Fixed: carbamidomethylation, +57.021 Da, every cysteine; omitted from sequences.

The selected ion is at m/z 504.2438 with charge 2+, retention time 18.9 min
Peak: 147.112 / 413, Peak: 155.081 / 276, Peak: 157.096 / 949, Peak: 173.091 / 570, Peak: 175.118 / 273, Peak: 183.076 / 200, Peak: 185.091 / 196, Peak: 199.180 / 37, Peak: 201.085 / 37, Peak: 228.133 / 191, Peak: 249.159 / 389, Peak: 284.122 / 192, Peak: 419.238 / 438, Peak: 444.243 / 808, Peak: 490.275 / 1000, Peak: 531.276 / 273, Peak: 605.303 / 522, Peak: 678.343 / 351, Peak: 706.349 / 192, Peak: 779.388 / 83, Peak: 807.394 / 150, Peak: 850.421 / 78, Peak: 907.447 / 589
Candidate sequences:
* EATTN(+0.98)APFR | 0.99
Formula: C43H66N12O16 | Calculated monoisotopic mass: 1006.4720 Da | Bond coverage: 6 of 8 | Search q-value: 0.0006 | Protein match: Leukocyte elastase inhibitor (SERPINB1, P30740) | Protein's organism: Homo sapiens | Stretches of unproven order: E1-A2, P7-F8
What each peak is:
| m/z | ion |
|---|---|
| 173.091 | a(2) |
| 175.118 | y(1) |
| 183.076 | b(2)-H2O |
| 201.085 | b(2) |
| 284.122 | b(3)-H2O |
| 419.238 | y(3) |
| 490.275 | y(4) |
| 605.303 | y(5) |
| 706.349 | y(6) |
| 807.394 | y(7) |

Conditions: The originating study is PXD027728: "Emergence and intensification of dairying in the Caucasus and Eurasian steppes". Taxon: Homo sapiens. Sample details: material: dental calculus. Proteolytic enzyme: trypsin. Spectra from Q Exactive.